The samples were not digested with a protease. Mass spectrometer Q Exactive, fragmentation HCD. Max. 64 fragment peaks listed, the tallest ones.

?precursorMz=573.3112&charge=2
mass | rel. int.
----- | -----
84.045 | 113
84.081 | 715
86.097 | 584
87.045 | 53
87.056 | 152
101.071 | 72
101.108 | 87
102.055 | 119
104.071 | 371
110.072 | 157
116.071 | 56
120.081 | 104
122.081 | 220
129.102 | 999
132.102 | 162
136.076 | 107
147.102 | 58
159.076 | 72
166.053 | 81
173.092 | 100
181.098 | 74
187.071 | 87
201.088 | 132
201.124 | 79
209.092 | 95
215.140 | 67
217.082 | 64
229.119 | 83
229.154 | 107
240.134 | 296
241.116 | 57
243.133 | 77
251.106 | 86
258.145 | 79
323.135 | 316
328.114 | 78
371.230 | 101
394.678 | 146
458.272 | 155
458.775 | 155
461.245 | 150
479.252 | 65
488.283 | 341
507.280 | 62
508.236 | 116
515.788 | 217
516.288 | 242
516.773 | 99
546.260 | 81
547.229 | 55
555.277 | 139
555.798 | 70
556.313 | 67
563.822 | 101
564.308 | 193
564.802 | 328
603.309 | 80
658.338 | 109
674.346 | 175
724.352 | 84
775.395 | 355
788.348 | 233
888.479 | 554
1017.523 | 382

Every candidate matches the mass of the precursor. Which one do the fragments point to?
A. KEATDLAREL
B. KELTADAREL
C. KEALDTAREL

KELTADAREL, listed as B. The b and y ions that match come to 6 for A, 10 for B and 6 for C.

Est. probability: 99%
Fragment ions: 84.081: imm K-NH3; 86.097: imm L/I; 888.479: y8; 1017.523: y9; 775.395: y7; 488.283: y4; 564.802: precursor-NH3²⁺; 240.134: b2-H2O; 564.308: precursor-H2O²⁺; 674.346: y6; 132.102: y1; 102.055: imm E; 84.045: imm E-H2O; 658.338: b6; 371.230: b3; 101.108: a1; 603.309: y5; 258.145: b2; 243.133: y2-H2O; 241.116: b2-NH3